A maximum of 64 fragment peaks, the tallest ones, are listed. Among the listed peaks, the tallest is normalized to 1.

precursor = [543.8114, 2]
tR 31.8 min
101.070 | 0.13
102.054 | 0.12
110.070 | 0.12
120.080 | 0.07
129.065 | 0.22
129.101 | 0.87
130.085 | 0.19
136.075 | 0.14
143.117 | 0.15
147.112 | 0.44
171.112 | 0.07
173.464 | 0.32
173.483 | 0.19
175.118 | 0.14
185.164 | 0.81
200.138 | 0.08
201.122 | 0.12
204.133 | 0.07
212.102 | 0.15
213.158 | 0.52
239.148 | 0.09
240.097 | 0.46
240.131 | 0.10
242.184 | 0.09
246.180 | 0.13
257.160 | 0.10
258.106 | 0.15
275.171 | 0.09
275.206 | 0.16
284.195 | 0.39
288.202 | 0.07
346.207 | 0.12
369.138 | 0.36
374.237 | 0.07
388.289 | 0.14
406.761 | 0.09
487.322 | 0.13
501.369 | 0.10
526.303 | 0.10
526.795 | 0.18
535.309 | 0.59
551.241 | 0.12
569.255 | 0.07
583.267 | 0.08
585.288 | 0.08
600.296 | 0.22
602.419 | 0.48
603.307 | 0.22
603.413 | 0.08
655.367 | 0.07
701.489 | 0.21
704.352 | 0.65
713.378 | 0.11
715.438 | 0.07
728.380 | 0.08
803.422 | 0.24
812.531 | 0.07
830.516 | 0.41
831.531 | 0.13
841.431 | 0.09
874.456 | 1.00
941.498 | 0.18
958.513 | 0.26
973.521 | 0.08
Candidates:
1) KQDIDIQVK [0.98]
Formula: C47H83N13O16 | Calculated monoisotopic mass: 1085.6081 Da | Bond coverage: 7 of 8 | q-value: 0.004 | Measured neutral mass: 1085.608 Da
Peaks accounted for:
m/z 129.10: y1-H2O
m/z 147.11: y1
m/z 958.51: y8
m/z 600.30: b5
m/z 130.09: y1-NH3
m/z 941.50: y8-NH3
m/z 246.18: y2
m/z 487.32: y4
m/z 101.07: immonium Q
m/z 713.38: b6
m/z 257.16: b2
m/z 240.13: b2-NH3
m/z 239.15: b2-H2O
m/z 841.43: b7
m/z 583.27: b5-NH3
m/z 715.44: y6
m/z 374.24: y3
Looks chimeric with: IVAVTGAEAQK (2+), giving b2 213.16, y2 275.17, b3 284.20, y3 346.21, y6 603.31, y7 704.35, y8 803.42, y9 874.46, y10 973.52

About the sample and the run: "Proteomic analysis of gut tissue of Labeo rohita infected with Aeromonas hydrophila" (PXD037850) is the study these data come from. Sample species: Labeo rohita. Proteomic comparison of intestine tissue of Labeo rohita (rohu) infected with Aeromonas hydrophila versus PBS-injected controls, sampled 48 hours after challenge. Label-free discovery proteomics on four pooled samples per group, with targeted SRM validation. Experimental condition: material: intestine tissue; treatment: vehicle (PBS injection); time: 48 hours post infection. Proteins were digested with trypsin. For these measurements the instrument was Orbitrap Fusion and fragmentation was done by HCD.